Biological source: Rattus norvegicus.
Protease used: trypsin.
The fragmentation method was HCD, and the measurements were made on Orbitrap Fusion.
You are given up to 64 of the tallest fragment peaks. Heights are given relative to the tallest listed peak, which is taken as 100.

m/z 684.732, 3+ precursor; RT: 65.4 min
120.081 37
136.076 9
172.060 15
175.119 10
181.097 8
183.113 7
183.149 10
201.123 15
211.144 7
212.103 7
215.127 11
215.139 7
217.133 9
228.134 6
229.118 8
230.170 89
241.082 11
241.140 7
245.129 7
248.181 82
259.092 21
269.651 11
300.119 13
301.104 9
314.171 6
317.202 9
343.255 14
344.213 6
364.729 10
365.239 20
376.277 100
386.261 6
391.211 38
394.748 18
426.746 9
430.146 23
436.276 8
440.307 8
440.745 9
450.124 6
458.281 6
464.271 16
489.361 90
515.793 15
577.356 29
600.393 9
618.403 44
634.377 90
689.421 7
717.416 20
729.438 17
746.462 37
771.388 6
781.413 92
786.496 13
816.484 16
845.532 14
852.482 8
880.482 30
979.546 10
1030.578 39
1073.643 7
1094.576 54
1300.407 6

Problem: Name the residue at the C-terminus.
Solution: Lysine, i.e. K.

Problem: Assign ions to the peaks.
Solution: 120.08 = imm. F, 201.12 = DI-CO internal, 228.13 = VQ internal, 229.12 = DI internal, 230.17 = tag ion, 314.17 = VVD internal, 317.20 = b1, 364.73 = y4-H2O++, 376.28 = y1, 436.28 = a2, 464.27 = b2, 489.36 = y2, 577.36 = b3, 600.39 = y3-H2O, 618.40 = y3, 634.38 = b4, 717.42 = b5-CH4SO, 729.44 = y4-NH3, 746.46 = y4, 781.41 = b5, 816.48 = b6-CH4SO, 845.53 = y5, 852.48 = a6, 880.48 = b6, 979.55 = b7, 1030.58 = b8-CH4SO, 1073.64 = y7, 1094.58 = b8

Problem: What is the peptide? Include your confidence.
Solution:
1) [TMT6plex]-SFLGM[Oxidation]VVDIVQELK[TMT6plex] [high, 99%]

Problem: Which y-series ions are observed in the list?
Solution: y1, y2, y3, y4, y5 and y7.

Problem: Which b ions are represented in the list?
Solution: b1, b2, b3, b4, b5, b6, b7 and b8.

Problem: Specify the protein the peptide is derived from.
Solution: Pyridoxal kinase (Pdxk, O35331), residues 89 to 102.

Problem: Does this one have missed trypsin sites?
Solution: No, none.